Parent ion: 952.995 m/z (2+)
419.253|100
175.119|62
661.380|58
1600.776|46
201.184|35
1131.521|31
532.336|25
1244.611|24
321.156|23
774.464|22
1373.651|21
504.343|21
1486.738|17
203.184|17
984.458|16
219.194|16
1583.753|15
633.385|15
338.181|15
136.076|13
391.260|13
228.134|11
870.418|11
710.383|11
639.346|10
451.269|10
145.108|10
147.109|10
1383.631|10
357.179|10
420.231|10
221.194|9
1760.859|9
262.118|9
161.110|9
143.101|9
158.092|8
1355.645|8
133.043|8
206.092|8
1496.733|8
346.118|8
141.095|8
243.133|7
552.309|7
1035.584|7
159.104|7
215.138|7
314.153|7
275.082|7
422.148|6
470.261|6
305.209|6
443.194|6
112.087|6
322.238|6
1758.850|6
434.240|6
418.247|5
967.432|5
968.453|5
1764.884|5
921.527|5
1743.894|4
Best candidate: [+304.2054]-NLEIFNC[+57.0215]ASTLYR, confident, 99%
Chemical formula: C77[13C]7H133N22[15N]O25S | Calculated monoisotopic mass: 1903.9769 Da | Intensity explained: 67% | Backbone bonds with an ion: 12 of 12 | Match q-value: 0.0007 | Protein: Leucine-rich repeat-containing N-terminal plant-type domain-containing protein (PHATRDRAFT_45679, B7FYI1) | Position in protein: 485-497
Assigned peaks: 112.087 immonium R-NH3; 133.043 immonium C(cam); 136.076 immonium Y; 158.092 y1-NH3; 175.119 y1; 215.138 internal-TL; 243.133 internal-LE; 262.118 internal-FN; 275.082 internal-NC[+57.0215]; 321.156 y2-NH3; 338.181 y2; 346.118 internal-NC[+57.0215]A; 391.260 a1; 419.253 b1; 422.148 internal-FNC[+57.0215]; 434.240 y3-NH3; 451.269 y3; 504.343 a2; 532.336 b2; 552.309 y4; 633.385 a3; 639.346 y5; 661.380 b3; 710.383 y6; 774.464 b4; 870.418 y7; 921.527 b5; 967.432 y8-NH3; 984.458 y8; 1035.584 b6; 1131.521 y9; 1244.611 y10; 1355.645 y11-H2O; 1373.651 y11; 1486.738 y12

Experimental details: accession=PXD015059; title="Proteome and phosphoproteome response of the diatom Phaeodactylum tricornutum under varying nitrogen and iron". The sample originates from Phaeodactylum tricornutum. The sample: material: cells. Digestion protease: trypsin. Which instrument? LTQ Orbitrap Velos.